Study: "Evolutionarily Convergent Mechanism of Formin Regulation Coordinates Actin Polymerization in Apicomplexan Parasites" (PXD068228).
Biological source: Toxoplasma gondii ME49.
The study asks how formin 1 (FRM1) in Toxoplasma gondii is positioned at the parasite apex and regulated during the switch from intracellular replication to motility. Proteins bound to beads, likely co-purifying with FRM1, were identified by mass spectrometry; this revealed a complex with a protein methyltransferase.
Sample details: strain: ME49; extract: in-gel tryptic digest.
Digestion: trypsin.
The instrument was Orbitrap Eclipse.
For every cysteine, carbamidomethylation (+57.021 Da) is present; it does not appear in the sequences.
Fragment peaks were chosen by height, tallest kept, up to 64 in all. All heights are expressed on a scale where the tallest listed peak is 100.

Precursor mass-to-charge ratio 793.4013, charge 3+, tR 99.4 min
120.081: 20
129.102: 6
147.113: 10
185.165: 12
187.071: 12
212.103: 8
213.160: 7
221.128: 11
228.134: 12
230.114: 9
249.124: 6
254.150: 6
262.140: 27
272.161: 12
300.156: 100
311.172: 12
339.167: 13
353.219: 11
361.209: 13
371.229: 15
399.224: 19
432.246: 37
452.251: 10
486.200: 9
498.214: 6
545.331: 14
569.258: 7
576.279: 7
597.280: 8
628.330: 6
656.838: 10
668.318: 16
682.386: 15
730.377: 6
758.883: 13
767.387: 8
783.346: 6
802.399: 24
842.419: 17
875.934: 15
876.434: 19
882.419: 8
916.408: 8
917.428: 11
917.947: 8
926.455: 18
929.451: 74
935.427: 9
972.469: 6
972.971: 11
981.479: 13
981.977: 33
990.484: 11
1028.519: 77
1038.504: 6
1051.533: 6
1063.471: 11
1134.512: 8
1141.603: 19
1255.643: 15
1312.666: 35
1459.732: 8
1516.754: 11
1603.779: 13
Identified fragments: 147.113 (y1 +K), 262.140 (y2 +D), 361.209 (y3 +V), 432.246 (y4 +A), 545.331 (y5 +I), 682.386 (y6 +H), 842.419 (y7 +C), 929.451 (y8 +S), 1028.519 (y9 +V), 1141.603 (y10 +I), 1255.643 (y11 +N), 1312.666 (y12 +G), 656.838 (y12++), 1459.732 (y13 +F), 730.377 (y13++), 1516.754 (y14 +G), 758.883 (y14++), 1603.779 (y15 +S), 802.399 (y15++), 875.934 (y16++ +F), 926.455 (y17++ +T), 990.484 (y18++ +Q), 187.071 (b2 +AD), 300.156 (b3 +L), 399.224 (b4 +V), 628.330 (b6 +QT), 917.428 (b17++), 129.102 (y1-H2O), 917.947 (y17-NH3++), 981.479 (y18-H2O++), 981.977 (y18-NH3++), 272.161 (a3), 371.229 (a4), 185.165 (internal LV-CO), 212.103 (internal QT-H2O), 213.160 (internal LV), 221.128 (internal TF-CO), 228.134 (internal VQ), 230.114 (internal QT), 249.124 (internal TF), 498.214 (internal SCHI), 120.081 (F immonium), 876.434 (y16++ M+1)
Possible sequences:
1. ADLVQTFSGFGNIVSCHIAVDK, probability 99%
Formula: C105H164N28O33S
Precursor mass error: +3.5 ppm
Backbone bonds with an ion: 20 of 21
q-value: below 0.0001
Species: Toxoplasma gondii
Observed mass: 2377.182 Da